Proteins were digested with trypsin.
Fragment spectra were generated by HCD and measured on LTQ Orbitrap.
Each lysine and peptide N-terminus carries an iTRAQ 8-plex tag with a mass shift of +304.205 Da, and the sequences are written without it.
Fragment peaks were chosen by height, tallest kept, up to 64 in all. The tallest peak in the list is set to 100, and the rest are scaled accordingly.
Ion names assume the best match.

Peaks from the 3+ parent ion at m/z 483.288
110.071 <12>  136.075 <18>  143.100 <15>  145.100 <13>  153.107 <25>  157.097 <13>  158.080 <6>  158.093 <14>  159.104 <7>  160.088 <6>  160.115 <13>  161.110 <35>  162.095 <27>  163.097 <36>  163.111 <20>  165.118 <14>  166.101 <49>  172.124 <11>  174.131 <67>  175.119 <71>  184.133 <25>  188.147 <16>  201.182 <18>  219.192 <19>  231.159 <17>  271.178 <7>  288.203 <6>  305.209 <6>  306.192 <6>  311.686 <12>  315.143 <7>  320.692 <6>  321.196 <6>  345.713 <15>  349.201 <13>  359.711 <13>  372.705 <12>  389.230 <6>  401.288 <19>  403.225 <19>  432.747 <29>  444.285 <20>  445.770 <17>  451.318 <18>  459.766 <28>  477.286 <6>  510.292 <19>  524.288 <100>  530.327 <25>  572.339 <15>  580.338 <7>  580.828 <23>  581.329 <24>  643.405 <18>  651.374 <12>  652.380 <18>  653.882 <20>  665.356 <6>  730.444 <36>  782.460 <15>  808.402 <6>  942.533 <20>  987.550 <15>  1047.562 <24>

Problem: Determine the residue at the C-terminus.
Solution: Arginine [R].

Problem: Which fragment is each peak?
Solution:
y1 +R: 175.119
y2 +I: 288.203
y3 +L: 401.288
y4 +E: 530.327
y5 +L: 643.405
y6 +S: 730.444
y8 +QE: 987.550
b1++ +R: 231.159
b3++ +QE: 359.711
b4++ +S: 403.225
b5++ +L: 459.766
b6 +E: 1047.562
b6++: 524.288
b7++ +L: 580.828
y1-NH3: 158.093
y2-NH3: 271.178
b2-NH3: 572.339
precursor-H2O+++: 477.286
whole tag: 305.209
b7++ isotope: 581.329

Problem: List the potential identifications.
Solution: RQESLELIR
P(correct): 99%

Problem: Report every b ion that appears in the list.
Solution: b1, b3, b4, b5, b6 and b7.

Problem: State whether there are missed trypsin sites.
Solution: The number of missed sites is 1: after R1.

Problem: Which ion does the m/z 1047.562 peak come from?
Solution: m/z 1047.562 = b6; the first 6 residues (RQESLE), charge 1+.

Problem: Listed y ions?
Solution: y1, y2, y3, y4, y5, y6 and y8.